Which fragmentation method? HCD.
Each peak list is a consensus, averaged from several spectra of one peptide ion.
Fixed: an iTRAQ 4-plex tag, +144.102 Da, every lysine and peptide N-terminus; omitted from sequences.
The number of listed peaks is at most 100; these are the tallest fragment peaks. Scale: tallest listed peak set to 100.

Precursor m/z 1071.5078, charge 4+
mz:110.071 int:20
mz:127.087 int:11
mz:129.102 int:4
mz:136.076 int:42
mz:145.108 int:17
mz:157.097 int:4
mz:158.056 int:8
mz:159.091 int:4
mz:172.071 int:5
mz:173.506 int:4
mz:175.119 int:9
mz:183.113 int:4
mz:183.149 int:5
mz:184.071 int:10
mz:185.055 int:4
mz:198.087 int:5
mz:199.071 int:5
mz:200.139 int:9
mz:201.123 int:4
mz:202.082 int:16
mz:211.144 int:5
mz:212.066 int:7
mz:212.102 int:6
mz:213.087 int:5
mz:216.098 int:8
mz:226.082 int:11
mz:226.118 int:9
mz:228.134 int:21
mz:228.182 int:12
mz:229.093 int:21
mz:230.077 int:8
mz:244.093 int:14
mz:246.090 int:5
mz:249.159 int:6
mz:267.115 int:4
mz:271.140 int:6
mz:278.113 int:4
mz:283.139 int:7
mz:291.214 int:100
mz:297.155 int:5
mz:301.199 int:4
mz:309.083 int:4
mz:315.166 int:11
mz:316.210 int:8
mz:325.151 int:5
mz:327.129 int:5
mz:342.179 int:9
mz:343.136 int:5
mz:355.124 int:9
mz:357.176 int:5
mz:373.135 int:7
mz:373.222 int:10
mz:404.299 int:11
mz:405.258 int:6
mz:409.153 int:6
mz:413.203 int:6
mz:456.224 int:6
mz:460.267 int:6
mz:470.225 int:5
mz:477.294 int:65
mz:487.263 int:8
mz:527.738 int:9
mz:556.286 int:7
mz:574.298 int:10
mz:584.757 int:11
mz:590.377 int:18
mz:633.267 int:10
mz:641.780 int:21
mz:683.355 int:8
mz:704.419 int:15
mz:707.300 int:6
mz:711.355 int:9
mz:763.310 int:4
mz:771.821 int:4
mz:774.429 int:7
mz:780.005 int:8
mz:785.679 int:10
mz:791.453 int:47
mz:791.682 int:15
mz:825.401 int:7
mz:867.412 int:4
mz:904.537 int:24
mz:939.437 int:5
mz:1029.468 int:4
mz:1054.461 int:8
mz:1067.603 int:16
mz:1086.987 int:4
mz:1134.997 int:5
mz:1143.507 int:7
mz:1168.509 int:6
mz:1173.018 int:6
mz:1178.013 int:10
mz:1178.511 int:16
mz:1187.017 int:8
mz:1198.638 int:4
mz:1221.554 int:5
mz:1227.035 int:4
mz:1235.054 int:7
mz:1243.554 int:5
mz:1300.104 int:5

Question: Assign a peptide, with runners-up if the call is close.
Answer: LDNSHNNDNNMEENKNNSILNEENMYISNLWK
Probability correct: 0.99

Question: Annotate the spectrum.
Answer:
H immonium: 110.071
Y immonium: 136.076
intact tag: 145.108
W immonium: 159.091
SI-18 internal: 183.113
NS-18 internal: 184.071
LN-28 internal: 200.139
SI internal: 201.123
NS internal: 202.082
EN-28 internal: 216.098
EN-18 internal: 226.082
LN internal: 228.134
NN internal: 229.093
DN internal: 230.077
EN internal: 244.093
NM internal: 246.090
y1: 291.214
NSI-18 internal: 297.155
NSI internal: 315.166
EEN-18 internal: 355.124
LNE internal: 357.176
EEN internal: 373.135
b2: 373.222
NMY internal: 409.153
b6^2: 413.203
y2-17: 460.267
b7^2: 470.225
y2: 477.294
b3: 487.263
b8^2: 527.738
b4-18: 556.286
b4: 574.298
b9^2: 584.757
y3: 590.377
b10-17^2: 633.267
b10^2: 641.780
a5: 683.355
y4: 704.419
b11^2: 707.300
b5: 711.355
b12-17^2: 763.310
b12^2: 771.821
y5-17: 774.429
y5: 791.453
b18^3: 791.682
b6: 825.401
y6: 904.537
b7: 939.437
b15^2: 1029.468
b8: 1054.461
y7: 1067.603
b17-17^2: 1134.997
b17^2: 1143.507
b9: 1168.509
b18-18^2: 1178.013
b18-17^2: 1178.511
b18^2: 1187.017
y8: 1198.638
b19-17^2: 1235.054
b19^2: 1243.554
b20^2: 1300.104

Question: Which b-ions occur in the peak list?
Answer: b2, b3, b4, b5, b6, b7, b8, b9, b10, b11, b12, b15, b17, b18, b19 and b20.

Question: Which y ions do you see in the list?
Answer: y1, y2, y3, y4, y5, y6, y7 and y8.

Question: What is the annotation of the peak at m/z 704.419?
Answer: The ion at m/z 704.419 is y4, corresponding to the last 4 residues (NLWK), charge 1+.